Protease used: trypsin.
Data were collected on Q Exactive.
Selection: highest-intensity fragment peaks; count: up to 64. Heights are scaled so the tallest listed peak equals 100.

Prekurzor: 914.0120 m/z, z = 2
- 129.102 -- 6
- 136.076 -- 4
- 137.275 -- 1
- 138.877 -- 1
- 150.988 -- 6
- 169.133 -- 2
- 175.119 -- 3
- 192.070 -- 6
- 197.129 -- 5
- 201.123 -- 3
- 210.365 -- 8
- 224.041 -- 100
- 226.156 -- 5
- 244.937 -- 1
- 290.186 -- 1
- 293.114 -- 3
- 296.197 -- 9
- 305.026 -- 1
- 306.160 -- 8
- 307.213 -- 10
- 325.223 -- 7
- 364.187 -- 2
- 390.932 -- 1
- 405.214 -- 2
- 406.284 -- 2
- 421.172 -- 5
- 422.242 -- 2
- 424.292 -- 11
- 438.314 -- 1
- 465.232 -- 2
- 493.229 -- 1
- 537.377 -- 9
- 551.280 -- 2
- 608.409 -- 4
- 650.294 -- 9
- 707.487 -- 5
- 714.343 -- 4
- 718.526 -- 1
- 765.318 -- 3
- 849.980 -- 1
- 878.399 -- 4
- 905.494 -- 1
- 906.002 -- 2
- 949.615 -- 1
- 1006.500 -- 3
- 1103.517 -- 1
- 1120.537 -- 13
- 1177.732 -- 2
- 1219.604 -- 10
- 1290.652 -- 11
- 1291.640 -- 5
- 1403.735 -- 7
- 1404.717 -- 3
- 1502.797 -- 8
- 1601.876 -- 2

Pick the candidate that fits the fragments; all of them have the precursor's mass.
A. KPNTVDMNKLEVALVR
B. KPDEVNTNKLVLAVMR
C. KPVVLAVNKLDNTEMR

KPVVLAVNKLDNTEMR, candidate C. The b and y ion matches total 4 for A, 5 for B and 21 for C.

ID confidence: very high, 99%
Peak identities: 169.133 is int. PV-CO, 175.119 is y1, 197.129 is int. PV, 226.156 is b2, 296.197 is int. PVV, 306.160 is y2, 307.213 is b3-H2O, 325.223 is b3, 406.284 is b4-H2O, 424.292 is b4, 537.377 is b5, 608.409 is b6, 650.294 is y5, 707.487 is b7, 765.318 is y6, 849.980 is y15++, 878.399 is y7, 905.494 is p-NH3++, 906.002 is p-NH3++ 13C, 949.615 is b9, 1006.500 is y8, 1103.517 is y9-NH3, 1120.537 is y9, 1177.732 is b11, 1219.604 is y10, 1290.652 is y11, 1403.735 is y12, 1502.797 is y13, 1601.876 is y14